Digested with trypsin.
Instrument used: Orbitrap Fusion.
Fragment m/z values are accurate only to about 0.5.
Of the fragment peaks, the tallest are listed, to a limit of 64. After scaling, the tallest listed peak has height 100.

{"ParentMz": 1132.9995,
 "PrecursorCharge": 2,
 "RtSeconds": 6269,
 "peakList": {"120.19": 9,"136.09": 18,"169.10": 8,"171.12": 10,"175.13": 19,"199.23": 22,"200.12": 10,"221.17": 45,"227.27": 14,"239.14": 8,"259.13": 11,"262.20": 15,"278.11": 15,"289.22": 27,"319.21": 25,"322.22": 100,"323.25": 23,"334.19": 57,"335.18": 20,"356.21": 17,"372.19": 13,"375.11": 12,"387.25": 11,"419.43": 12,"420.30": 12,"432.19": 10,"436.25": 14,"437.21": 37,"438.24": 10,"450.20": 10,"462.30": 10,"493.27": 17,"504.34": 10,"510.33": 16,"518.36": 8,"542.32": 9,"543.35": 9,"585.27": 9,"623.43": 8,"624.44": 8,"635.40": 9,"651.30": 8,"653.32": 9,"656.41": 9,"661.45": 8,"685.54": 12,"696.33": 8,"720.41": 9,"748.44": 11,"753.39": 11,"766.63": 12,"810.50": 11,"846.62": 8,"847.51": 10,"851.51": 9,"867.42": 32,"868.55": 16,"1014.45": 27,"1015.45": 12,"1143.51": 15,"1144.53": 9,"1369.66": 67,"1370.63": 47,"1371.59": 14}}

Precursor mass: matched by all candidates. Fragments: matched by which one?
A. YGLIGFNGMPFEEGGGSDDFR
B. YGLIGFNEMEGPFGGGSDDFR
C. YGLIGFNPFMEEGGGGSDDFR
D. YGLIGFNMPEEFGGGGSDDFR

The answer is D.

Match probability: 99%
Peak identities: 120.19 immonium F, 175.13 y1+, 221.17 b2+, 322.22 y2+, 334.19 b3+, 437.21 y3+, 438.24 y3+ iso1, 504.34 b5+, 623.43 a6+, 651.30 b6+, 685.54 y13++, 696.33 y6+, 748.44 b7-NH3+, 753.39 y7+, 810.50 y8+, 867.42 y9+, 868.55 y9+ iso1, 1014.45 y10+, 1015.45 y10+ iso1, 1143.51 y11+, 1144.53 y11+ iso1, 1369.66 y13+, 1370.63 y13+ iso1